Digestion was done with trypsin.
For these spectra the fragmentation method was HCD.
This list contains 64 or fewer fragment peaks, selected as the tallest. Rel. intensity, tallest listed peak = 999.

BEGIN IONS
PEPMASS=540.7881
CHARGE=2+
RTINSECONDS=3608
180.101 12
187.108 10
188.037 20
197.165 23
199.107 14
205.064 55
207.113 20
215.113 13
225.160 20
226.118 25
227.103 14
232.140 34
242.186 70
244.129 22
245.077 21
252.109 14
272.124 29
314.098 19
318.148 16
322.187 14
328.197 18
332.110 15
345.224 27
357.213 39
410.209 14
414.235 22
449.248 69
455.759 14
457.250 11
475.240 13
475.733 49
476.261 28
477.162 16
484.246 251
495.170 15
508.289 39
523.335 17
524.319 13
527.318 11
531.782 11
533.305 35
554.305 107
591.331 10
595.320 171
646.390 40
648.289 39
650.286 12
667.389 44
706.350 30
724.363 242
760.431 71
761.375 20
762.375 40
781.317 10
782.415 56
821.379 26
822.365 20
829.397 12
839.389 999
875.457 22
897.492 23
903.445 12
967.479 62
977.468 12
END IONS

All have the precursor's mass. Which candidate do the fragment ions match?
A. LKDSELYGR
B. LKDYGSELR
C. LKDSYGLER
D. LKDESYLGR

D, that is, LKDESYLGR. b and y ion matches: 8 for A, 6 for B, 6 for C and 10 for D.

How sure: 99%
Identified fragments:
215.113 y2-17
225.160 b2-17
232.140 y2
242.186 b2
244.129 int(KD)
245.077 int(DE)
314.098 int(DES-18)
328.197 y3-17
332.110 int(DES)
345.224 y3
357.213 b3
475.240 y8-18^2
475.733 y8-17^2
484.246 y8^2
495.170 int(DESY)
508.289 y4
531.782 precursor-18^2
595.320 y5
706.350 y6-18
724.363 y6
821.379 y7-18
822.365 y7-17
839.389 y7
967.479 y8